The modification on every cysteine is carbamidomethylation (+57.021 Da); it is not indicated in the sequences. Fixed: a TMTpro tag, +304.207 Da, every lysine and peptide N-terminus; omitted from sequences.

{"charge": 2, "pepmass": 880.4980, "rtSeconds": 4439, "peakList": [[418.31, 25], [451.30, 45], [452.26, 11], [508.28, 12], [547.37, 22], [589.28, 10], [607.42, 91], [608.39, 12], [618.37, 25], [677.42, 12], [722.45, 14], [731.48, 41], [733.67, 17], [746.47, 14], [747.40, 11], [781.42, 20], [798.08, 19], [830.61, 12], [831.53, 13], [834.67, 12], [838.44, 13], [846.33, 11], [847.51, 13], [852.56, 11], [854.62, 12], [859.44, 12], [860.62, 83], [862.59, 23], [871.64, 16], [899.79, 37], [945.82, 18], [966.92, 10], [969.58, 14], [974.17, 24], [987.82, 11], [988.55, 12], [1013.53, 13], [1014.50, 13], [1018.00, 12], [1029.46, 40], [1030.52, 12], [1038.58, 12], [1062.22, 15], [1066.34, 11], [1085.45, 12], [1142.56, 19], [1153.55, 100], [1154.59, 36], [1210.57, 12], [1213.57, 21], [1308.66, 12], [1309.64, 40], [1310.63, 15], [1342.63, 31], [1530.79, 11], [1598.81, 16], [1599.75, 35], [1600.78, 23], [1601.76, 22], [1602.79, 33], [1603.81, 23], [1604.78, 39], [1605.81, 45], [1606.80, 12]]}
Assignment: LEALCFDGVK
Estimated confidence: high, 99%
Mods: only the fixed ones | Calculated monoisotopic mass: 1758.9835 Da | Mass error: -1.2 ppm | Explained intensity: 45% | Taxon: Homo sapiens | Observed mass: 1758.981 Da | Stretches of unproven order: C5-F6
Marked peaks:
418.31 b1
451.30 y1
452.26 y1 M+1
547.37 b2
589.28 y3-H2O
607.42 y3
608.39 y3 M+1
618.37 b3
722.45 y4
731.48 b4
871.64 p-H2O^2
1029.46 y6
1030.52 y6 M+1
1038.58 b6
1142.56 y7
1153.55 b7
1154.59 b7 M+1
1210.57 b8
1213.57 y8
1309.64 b9
1310.63 b9 M+1
1342.63 y9

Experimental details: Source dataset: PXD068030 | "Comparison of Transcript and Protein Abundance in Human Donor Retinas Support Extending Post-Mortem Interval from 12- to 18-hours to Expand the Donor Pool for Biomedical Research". Material from Homo sapiens was analysed. Sample details: material: retina (macular punch inferior to fovea); mixed in multiplex: post-mortem interval 12 h and 18 h, 7 donors; fraction: high pH fraction 31% acetonitrile. Proteolysis was carried out with trypsin. Measured on Orbitrap Eclipse (CID). Fragment m/z values are accurate only to about 0.5.